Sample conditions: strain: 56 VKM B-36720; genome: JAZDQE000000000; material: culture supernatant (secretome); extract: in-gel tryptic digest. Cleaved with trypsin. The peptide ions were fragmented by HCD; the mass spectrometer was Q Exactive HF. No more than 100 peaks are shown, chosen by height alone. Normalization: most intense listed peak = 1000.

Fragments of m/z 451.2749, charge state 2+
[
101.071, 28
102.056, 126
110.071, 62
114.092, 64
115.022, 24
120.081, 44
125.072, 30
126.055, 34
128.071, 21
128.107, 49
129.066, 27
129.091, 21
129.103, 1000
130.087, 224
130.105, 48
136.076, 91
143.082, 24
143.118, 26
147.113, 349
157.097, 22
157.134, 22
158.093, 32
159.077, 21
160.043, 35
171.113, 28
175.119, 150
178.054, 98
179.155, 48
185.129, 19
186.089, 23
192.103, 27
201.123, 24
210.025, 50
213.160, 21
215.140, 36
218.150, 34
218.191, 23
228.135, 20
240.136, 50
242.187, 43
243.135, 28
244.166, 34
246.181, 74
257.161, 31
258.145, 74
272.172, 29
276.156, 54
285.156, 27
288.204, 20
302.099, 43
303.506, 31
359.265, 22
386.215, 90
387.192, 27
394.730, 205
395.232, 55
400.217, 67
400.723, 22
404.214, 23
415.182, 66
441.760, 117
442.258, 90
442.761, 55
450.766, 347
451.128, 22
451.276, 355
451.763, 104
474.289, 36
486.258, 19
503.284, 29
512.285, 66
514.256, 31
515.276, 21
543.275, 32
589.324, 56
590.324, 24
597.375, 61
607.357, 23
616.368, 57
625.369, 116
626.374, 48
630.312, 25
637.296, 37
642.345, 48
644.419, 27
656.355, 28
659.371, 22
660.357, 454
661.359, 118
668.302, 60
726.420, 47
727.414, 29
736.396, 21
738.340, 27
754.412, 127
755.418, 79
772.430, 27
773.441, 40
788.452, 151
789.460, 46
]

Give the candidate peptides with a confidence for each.
IKADDIVK (secure, 99%)

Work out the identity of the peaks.
y1 at 147.113, y2 at 246.181, y3 at 359.265, y4 at 474.289, y5 at 589.324, y6 at 660.357, y7 at 788.452, y7(2+) at 394.730, b2 at 242.187, b5 at 543.275, b6 at 656.355, y1-H2O at 129.103, y1-NH3 at 130.087, y6-H2O at 642.345, y7-NH3(2+) at 386.215, int. ADD at 302.099, int. ADDI at 415.182, y1-H2O 13C at 130.105, y7(2+) 13C at 395.232, y5 13C at 590.324, y6 13C at 661.359, y7 13C at 789.460

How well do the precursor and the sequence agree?
Theoretical m/z 451.2713; mass error +8.0 ppm.

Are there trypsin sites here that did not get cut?
1 altogether: after K2.